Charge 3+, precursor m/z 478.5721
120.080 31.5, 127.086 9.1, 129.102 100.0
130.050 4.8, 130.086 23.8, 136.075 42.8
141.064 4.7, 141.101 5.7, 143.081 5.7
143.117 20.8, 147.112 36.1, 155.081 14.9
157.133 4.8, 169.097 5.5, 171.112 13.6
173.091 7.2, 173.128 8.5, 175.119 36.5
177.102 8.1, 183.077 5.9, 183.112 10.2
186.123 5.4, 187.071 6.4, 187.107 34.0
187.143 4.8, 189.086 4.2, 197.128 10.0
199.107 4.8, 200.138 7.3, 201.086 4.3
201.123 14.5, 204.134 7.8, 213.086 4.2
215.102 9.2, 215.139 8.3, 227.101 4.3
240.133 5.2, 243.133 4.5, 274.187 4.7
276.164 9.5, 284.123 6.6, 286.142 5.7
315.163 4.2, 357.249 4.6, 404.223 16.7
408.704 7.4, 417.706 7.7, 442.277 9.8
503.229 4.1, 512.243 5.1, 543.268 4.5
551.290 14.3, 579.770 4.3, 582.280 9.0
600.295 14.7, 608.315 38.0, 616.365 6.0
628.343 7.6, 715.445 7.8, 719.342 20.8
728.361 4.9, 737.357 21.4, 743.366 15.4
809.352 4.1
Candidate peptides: {"AKDVEGPEGFQTR": "very strong"}
PTMs: none | Formula: C61H96N18O22 | Error: -0.1 ppm | Intensity explained: 34% | Neutral mass: 1432.694 Da | Residues the ladder does not order: A1-K2, V4-E5
Interpreted peaks: Imm-F = 120.08, y(1) = 175.12, b(2)-NH3 = 183.11, b(4)-NH3++ = 199.11, b(2) = 200.14, y(2) = 276.16, internal EGP = 284.12, b(3) = 315.16, y(3) = 404.22, y(7)-H2O++ = 408.70, y(7)++ = 417.71, b(5) = 543.27, y(4) = 551.29, b(11)++ = 579.77, b(6)-H2O = 582.28, b(6) = 600.30, y(5) = 608.32, y(6)-H2O = 719.34, y(6) = 737.36, b(8)-NH3 = 809.35

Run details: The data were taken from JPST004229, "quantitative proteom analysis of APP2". Species sampled: Arabidopsis thaliana. The peptides result from digestion with trypsin. For these measurements the instrument was Orbitrap Exploris 480 and fragmentation was done by HCD.